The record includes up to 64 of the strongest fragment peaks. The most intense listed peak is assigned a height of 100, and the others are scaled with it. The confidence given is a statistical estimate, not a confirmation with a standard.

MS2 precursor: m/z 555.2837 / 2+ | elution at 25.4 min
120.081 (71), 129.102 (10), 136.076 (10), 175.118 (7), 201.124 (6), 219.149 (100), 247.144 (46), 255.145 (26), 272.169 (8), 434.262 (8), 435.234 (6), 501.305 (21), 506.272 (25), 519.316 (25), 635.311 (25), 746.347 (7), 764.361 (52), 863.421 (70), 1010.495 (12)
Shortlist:
1. VFVEEAYPR | near certain
Mods: none
Molecular formula: C52H76N12O15
Monoisotopic mass: 1108.5553 Da
Precursor error: -2.2 ppm
Measured neutral mass: 1108.553 Da
Ion assignments: 175.12 is y1, 272.17 is y2, 435.23 is y3, 506.27 is y4, 635.31 is y5, 764.36 is y6, 863.42 is y7, 1010.50 is y8, 247.14 is b2, 255.15 is y2-NH3, 746.35 is y6-H2O, 219.15 is a2, 120.08 is imm. F, 136.08 is imm. Y

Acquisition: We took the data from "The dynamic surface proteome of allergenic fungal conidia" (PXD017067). Digestion enzyme: trypsin. These spectra were measured on Q Exactive.